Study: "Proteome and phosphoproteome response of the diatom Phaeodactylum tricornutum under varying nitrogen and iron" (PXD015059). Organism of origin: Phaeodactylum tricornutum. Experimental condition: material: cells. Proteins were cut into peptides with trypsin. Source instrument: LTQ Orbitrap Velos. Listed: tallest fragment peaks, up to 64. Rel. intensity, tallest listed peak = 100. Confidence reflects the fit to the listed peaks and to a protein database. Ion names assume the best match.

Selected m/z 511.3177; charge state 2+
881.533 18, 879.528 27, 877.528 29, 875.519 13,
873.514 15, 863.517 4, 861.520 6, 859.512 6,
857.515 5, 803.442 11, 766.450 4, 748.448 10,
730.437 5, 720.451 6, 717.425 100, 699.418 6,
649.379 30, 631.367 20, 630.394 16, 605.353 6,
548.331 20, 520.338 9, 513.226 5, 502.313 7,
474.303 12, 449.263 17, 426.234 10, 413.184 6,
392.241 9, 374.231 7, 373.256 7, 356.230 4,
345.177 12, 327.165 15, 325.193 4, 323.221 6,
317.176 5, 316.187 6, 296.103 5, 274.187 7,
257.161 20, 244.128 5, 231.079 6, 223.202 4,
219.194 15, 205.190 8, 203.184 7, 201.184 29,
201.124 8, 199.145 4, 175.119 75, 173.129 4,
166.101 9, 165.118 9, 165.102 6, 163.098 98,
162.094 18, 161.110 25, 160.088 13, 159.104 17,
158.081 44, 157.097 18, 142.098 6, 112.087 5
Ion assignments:
- 175.119: y1+ +R
- 274.187: y2+ +V
- 373.256: y3+ +V
- 474.303: y4+ +T
- 630.394: y6+ +GV
- 392.241: b1+ +[iTRAQ8plex]-S
- 449.263: b2+ +G
- 548.331: b3+ +V
- 649.379: b4+ +T
- 748.448: b5+ +V
- 257.161: y2-NH3+
- 356.230: y3-NH3+
- 631.367: b4-H2O+
- 730.437: b5-H2O+
- 520.338: a3+
- 720.451: a5+
- 502.313: parent-H2O++
- 112.087: imm(R-NH3)
First choice: [iTRAQ8plex]-SGVTVVR
Reliability: almost certain, 99%
Other possibilities: none in contention
Mods: an iTRAQ 8-plex tag on the N-terminus; Monoisotopic mass: 1020.6234 Da; Precursor error: -2.5 ppm; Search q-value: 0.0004; Organism: Phaeodactylum tricornutum; Precursor neutral mass: 1020.621 Da; Order not shown by the fragments: none